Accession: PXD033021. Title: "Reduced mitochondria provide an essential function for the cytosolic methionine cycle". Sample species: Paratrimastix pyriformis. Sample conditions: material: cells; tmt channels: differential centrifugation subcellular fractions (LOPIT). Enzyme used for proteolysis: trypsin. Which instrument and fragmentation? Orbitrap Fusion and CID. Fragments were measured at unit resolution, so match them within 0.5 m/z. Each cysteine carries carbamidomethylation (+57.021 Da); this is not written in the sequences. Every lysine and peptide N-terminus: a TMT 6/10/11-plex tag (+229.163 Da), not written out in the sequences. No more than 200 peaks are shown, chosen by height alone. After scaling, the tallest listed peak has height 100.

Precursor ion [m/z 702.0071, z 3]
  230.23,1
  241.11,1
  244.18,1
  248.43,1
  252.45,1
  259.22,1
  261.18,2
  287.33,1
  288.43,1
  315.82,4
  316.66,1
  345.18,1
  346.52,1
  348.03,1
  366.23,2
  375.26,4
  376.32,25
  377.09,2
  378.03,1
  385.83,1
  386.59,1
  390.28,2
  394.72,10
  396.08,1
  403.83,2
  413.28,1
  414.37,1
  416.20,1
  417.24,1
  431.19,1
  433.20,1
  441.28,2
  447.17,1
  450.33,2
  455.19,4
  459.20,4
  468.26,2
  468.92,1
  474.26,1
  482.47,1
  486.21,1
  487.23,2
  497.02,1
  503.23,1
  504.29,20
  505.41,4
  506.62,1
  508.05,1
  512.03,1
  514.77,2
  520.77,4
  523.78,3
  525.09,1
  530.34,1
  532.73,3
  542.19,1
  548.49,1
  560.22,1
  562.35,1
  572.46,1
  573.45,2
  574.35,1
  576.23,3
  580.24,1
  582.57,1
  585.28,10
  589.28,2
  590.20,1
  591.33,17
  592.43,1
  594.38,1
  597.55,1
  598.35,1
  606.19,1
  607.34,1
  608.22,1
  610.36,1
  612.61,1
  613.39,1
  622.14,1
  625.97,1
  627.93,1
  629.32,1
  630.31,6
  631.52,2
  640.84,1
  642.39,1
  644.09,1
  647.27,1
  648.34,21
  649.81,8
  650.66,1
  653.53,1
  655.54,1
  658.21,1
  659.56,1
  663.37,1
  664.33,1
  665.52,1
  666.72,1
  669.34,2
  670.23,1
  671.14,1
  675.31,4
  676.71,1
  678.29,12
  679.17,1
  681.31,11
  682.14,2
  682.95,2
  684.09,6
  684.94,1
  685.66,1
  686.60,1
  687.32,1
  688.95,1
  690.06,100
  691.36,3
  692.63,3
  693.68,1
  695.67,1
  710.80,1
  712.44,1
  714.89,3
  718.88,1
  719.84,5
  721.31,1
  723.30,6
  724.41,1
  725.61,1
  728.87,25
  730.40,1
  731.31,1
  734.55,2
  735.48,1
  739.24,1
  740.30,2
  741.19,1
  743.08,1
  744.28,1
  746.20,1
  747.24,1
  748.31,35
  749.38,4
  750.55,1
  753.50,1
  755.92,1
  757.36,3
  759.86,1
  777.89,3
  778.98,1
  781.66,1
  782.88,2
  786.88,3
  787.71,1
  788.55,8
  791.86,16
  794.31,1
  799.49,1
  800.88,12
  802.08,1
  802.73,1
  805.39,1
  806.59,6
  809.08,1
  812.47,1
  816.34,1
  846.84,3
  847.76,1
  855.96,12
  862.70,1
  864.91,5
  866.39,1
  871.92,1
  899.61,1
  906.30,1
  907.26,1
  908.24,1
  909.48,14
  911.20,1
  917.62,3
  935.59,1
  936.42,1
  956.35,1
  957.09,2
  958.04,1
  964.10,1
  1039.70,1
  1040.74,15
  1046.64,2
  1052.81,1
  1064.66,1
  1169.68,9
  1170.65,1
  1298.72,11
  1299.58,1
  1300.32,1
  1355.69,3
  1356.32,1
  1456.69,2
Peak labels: {"375.26": "y5++", "376.32": "y1", "394.72": "y6-H2O++", "403.83": "y6++", "504.29": "y2", "505.41": "y2 isotope", "523.78": "y8-H2O++", "532.73": "y8++", "576.23": "b2", "585.28": "b6++", "591.33": "y3", "592.43": "y3 isotope", "648.34": "y4", "649.81": "b7++", "669.34": "b8-H2O++", "678.29": "b8++", "691.36": "y10++", "719.84": "b9-H2O++", "723.30": "b3", "724.41": "b3 isotope", "728.87": "b9++", "748.31": "b10-H2O++", "757.36": "b10++", "788.55": "y6-H2O", "791.86": "b11-H2O++", "800.88": "b11++", "806.59": "y6", "855.96": "b12-H2O++", "864.91": "b12++", "909.48": "b4", "917.62": "y7-H2O", "1040.74": "b5", "1169.68": "b6", "1170.65": "b6 isotope", "1298.72": "b7", "1299.58": "b7 isotope", "1355.69": "b8"}
Proposed peptide: WCFWMEEGTGSQK
Confidence: 99%
Molecular formula: C89[13C]8H140N20[15N]2O26S2
Calculated monoisotopic mass: 2102.9960 Da
Error: +1.7 ppm
Intensity explained: 53%
Bond coverage: 11 of 12
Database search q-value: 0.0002
Source protein: Translation initiation factor 4E (PAPYR_155, A0ABQ8UZE5)